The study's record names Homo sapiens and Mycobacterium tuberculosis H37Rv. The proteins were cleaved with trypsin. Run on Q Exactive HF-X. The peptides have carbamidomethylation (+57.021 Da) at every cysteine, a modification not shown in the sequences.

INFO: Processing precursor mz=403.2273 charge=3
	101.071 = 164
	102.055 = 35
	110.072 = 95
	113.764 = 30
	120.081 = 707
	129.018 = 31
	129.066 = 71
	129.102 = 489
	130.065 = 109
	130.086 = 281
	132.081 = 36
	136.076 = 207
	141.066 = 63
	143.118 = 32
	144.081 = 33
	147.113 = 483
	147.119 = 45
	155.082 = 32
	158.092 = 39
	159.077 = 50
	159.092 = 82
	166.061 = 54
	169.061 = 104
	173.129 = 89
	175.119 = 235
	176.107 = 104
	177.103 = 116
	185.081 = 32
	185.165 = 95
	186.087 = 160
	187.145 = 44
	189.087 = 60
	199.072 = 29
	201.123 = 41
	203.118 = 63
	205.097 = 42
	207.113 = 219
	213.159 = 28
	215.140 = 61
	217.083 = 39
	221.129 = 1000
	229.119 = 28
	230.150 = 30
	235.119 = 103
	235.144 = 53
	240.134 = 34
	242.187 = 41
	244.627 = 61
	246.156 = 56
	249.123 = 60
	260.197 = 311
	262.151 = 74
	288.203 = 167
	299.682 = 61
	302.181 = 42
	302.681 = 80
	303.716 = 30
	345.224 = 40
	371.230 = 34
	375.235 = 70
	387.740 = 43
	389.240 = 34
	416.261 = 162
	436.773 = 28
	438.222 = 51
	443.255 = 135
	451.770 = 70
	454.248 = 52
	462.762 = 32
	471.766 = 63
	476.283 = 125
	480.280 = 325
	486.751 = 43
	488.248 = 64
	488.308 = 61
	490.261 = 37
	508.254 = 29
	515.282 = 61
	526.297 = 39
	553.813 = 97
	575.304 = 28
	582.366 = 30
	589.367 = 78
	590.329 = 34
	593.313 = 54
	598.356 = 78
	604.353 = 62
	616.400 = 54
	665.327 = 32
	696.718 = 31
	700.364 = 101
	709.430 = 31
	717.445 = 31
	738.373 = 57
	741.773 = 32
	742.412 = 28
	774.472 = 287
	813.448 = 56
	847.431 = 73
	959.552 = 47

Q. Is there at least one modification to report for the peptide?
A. Modifications to report: none.

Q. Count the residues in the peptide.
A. 11 residues.

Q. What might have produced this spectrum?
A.
1. TFGQGTKVEIK | 99%

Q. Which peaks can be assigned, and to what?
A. 221.13 -> a2; 120.08 -> imm(F); 129.10 -> y1-H2O; 147.11 -> y1; 480.28 -> y9++; 260.20 -> y2; 774.47 -> y7; 130.09 -> y1-NH3; 101.07 -> imm(Q); 186.09 -> internal GQ; 443.26 -> y8-NH3++; 177.10 -> internal FG-CO; 553.81 -> y10++; 451.77 -> y8++; 471.77 -> y9-NH3++; 141.07 -> internal GT-H2O; 488.31 -> y4; 249.12 -> b2; 616.40 -> y5; 159.08 -> internal GT; 959.55 -> y9; 387.74 -> y7++; 205.10 -> internal FG; 201.12 -> internal VE-CO; 242.19 -> y2-H2O; 158.09 -> internal GQ-CO; 102.06 -> imm(E); 371.23 -> y3-H2O; 389.24 -> y3; 717.45 -> y6; 230.15 -> internal TK; 229.12 -> internal VE

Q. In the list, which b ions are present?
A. b2.

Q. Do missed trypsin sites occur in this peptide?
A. Missed cleavage count: 1; located after K7.

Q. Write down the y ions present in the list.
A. y1, y2, y3, y4, y5, y6, y7, y8, y9 and y10.